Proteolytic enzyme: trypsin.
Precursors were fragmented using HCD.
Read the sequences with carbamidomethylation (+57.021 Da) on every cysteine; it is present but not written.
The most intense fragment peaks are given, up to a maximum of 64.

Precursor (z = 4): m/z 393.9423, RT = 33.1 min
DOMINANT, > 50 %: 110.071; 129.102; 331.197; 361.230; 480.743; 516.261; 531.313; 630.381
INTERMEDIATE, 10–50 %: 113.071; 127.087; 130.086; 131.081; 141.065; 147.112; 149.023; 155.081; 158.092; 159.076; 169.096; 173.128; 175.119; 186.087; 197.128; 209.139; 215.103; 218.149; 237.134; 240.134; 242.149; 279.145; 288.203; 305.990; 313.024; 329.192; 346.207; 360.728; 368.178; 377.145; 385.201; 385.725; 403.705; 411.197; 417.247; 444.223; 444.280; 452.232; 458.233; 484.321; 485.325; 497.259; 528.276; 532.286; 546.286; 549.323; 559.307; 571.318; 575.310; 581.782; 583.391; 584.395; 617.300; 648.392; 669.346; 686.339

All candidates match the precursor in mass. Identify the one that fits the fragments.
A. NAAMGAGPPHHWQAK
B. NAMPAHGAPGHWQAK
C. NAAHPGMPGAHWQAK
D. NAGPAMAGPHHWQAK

D fits best. Matches (b and y ions) = 8 for A, 6 for B, 6 for C and 14 for D.

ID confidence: 99%
Annotation: 147.112 [y1 +K], 218.149 [y2 +A], 346.207 [y3 +Q], 532.286 [y4 +W], 669.346 [y5 +H], 403.705 [y6^2+ +H], 452.232 [y7^2+ +P], 480.743 [y8^2+ +G], 516.261 [y9^2+ +A], 581.782 [y10^2+ +M], 617.300 [y11^2+ +A], 444.223 [y12^3+ +P], 186.087 [b2 +NA], 411.197 [b5 +GPA], 129.102 [y1-18], 130.086 [y1-17], 158.092 [a2], 110.071 [Imm-H]